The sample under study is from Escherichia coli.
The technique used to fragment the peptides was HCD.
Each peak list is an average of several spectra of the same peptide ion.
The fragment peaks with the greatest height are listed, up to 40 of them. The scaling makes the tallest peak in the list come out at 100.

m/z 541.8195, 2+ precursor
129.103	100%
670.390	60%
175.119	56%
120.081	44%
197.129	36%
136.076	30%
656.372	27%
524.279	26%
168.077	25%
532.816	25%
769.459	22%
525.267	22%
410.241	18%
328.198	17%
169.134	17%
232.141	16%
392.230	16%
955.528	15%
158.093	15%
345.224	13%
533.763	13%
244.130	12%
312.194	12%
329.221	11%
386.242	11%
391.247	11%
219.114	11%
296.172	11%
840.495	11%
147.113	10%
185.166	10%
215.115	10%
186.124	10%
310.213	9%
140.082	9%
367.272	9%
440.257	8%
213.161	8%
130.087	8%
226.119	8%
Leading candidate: QGKLDPVIGR (0.99)
Modifications: none | Cleavages seen: 5 of 9 | From protein: Chaperone protein ClpB (clpB, P63284) | Residues: 174-183 | Protein's organism: Escherichia coli
Ion assignments: 175.119 = y(1) | 656.372 = y(6) | 524.279 = b(5)-H2O | 168.077 = b(2)-H2O | 532.816 = parent-H2O^2 | 769.459 = y(7) | 525.267 = b(5)-NH3 | 410.241 = b(4)-NH3 | 328.198 = y(3)-NH3 | 232.141 = y(2) | 158.093 = a(2) | 345.224 = y(3) | 296.172 = b(3)-H2O | 215.115 = y(2)-NH3 | 310.213 = internal PVI